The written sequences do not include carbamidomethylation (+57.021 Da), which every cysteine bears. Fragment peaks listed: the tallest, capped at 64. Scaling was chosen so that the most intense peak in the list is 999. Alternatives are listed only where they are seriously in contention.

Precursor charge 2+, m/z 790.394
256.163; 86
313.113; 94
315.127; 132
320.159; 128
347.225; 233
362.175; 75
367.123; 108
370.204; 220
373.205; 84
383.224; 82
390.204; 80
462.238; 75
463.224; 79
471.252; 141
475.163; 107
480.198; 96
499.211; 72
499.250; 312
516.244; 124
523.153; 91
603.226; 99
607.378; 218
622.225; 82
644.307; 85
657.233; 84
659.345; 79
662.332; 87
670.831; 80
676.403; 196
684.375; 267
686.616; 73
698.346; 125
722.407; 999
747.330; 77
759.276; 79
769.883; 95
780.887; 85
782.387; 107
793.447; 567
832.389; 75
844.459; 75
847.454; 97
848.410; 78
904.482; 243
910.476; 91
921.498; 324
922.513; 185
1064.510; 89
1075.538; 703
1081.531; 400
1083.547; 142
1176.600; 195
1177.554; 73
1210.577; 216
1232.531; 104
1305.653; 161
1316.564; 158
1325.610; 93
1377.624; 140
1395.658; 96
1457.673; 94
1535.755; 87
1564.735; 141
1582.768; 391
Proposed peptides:
1. AIANECQAN[Deamidated]FISIK | confident, 99%
Mods: deamidation on N9
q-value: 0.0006
Protein match: Transitional endoplasmic reticulum ATPase (Vcp, Q01853)
Stretches of unproven order: A1-I2, F10-I11, S12-K14
Annotation: {"y6": 722.407, "y7": 793.447, "y9": 1081.531, "y8": 921.498, "b5": 499.250, "y8-NH3": 904.482, "y3": 347.225, "b4": 370.204, "y5": 607.378, "y10": 1210.577, "a5": 471.252, "y12-H2O": 1377.624, "int(ANE)": 315.127, "y12": 1395.658, "y9-NH3": 1064.510, "b3": 256.163}

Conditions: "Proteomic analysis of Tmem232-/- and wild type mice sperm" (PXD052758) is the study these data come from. Material from Mus musculus was analysed. Conditions of this sample: material: sperm from caudal epididymis; time: 8 weeks old; multiplexed genotypes: Tmem232 knockout and wild type. Enzymatic digestion was performed using trypsin. Instrument = timsTOF Pro. Processing: isotope clusters collapsed and converted to charge 1; other peaks left as measured.